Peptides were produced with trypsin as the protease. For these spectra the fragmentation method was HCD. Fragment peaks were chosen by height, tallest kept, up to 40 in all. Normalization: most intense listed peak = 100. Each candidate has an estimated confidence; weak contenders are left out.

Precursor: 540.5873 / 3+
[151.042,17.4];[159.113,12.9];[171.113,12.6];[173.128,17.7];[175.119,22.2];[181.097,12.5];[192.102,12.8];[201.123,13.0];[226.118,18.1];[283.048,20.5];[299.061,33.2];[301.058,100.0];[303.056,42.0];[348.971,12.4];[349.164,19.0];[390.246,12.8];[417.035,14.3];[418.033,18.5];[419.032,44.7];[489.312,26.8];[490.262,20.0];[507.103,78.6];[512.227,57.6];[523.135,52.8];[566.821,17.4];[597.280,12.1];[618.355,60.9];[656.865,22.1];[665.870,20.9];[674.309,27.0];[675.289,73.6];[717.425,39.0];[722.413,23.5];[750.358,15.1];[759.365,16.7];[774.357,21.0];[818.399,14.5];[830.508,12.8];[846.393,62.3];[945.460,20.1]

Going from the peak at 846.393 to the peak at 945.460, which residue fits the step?
A difference of 99.067 is observed; it matches valine (V), residue mass 99.068.

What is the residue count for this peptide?
14 residues.

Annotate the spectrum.
* 175.119 = y(1) +R
* 349.164 = y(3) +CA
* 512.227 = y(4) +Y
* 675.289 = y(5) +Y
* 774.357 = y(6) +V
* 201.123 = b(2) +SL
* 674.309 = b(6)
* 846.393 = b(8) +TA
* 945.460 = b(9) +V
* 173.128 = a(2)
* 818.399 = a(8)

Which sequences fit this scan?
1) SLRSDDTAVYYCAR (99%)

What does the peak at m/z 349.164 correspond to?
The ion observed at m/z 349.164 is y(3). It represents the last 3 residues (CAR), charge 1+.